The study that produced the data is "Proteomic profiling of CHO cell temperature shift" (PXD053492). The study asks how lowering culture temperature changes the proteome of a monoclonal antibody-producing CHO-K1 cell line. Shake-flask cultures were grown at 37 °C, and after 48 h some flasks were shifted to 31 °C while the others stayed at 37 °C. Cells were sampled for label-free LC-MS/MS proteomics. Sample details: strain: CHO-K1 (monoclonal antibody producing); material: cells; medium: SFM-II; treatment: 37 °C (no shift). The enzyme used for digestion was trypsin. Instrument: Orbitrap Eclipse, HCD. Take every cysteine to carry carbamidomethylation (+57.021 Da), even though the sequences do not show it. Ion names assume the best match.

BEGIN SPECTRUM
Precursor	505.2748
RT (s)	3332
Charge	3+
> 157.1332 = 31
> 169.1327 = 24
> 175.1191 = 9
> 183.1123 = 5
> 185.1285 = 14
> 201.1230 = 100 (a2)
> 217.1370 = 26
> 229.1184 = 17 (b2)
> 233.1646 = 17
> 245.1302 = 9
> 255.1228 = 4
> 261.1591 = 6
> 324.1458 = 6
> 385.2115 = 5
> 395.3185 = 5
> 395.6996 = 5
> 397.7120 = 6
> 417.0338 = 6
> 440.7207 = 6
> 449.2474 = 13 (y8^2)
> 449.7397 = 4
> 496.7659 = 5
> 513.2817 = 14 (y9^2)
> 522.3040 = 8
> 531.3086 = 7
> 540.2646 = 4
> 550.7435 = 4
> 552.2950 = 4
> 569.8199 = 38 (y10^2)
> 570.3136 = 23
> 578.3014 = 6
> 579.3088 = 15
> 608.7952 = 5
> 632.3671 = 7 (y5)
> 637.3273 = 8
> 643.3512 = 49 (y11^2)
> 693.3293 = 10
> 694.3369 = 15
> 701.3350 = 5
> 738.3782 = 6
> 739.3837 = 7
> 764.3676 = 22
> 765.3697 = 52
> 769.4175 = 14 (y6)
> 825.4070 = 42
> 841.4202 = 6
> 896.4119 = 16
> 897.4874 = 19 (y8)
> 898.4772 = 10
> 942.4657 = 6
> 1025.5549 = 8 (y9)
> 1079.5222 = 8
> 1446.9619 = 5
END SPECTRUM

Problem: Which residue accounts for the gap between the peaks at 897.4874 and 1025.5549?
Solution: The spacing comes out at 128.0675. That corresponds to glutamine (Q), residue mass 128.0586.

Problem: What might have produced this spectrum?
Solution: DLFLQGAHDTIRK, almost certain, 99%

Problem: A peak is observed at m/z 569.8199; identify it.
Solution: It is y10^2 at m/z 569.8199: the last 10 residues (LQGAHDTIRK), charge 2+.

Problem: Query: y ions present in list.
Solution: y5, y6, y8, y9, y10 and y11.

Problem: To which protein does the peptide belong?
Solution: Dipeptidyl peptidase 2 (Dpp7, G3IN86), residues 239 to 251 (shared; other genes: 1).